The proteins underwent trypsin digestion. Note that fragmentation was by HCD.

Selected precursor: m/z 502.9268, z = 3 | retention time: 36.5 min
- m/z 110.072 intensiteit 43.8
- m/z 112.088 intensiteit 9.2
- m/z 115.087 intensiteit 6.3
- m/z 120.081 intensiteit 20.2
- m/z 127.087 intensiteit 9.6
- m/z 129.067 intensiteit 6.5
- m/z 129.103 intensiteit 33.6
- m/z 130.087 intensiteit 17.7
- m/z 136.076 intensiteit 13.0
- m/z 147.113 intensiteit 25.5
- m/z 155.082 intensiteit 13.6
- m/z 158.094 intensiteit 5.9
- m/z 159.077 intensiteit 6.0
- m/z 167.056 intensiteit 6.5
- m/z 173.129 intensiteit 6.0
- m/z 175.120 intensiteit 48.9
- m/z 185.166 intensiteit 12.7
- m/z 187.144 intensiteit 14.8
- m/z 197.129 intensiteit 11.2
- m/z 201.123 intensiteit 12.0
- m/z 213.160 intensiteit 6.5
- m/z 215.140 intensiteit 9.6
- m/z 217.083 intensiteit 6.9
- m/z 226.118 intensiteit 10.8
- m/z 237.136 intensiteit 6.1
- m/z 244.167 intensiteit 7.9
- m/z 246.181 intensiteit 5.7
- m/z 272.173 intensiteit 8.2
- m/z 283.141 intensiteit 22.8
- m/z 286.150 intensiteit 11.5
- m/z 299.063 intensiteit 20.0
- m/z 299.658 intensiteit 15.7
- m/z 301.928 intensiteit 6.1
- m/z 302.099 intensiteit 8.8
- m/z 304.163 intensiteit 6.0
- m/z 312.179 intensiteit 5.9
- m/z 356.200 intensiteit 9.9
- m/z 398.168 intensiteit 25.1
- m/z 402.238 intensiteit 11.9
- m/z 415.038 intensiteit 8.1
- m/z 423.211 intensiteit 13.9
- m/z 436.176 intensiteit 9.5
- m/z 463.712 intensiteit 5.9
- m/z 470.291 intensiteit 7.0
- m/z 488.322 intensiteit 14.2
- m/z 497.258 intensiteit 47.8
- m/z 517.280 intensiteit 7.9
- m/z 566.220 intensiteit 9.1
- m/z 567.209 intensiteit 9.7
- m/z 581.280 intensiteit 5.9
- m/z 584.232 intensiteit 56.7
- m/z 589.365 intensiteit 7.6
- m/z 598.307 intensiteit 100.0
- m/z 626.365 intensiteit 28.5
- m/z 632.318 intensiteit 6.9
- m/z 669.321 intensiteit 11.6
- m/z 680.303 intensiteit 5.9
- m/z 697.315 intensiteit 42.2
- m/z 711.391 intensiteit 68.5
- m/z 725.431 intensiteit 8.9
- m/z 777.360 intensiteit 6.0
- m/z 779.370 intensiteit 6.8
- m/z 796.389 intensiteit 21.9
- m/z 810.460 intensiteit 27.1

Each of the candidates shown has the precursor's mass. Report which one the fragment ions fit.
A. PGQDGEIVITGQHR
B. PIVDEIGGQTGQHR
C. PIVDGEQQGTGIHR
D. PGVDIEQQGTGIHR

Best fit: A
A count of matched b and y ions gives 14 for A, 5 for B, 2 for C and 3 for D.

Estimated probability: 99%
Fragment matches: y_1 (175.120) | y_2 (312.179) | y_4 (497.258) | y_5 (598.307) | y_5++ (299.658) | y_6 (711.391) | y_6++ (356.200) | y_7 (810.460) | b_2 (155.082) | b_3 (283.141) | b_4 (398.168) | b_6 (584.232) | b_7 (697.315) | b_8 (796.389) | y_1-NH3 (158.094) | y_3-NH3 (423.211) | y_5-NH3 (581.280) | b_6-H2O (566.220) | b_6-NH3 (567.209) | a_2 (127.087) | a_7 (669.321) | internal TG (159.077) | internal IV-CO (185.166) | internal IT-CO (187.144) | internal IT-H2O (197.129) | internal IV (213.160) | internal IT (215.140) | internal DGE (302.099) | immonium H (110.072) | immonium R-NH3 (112.088)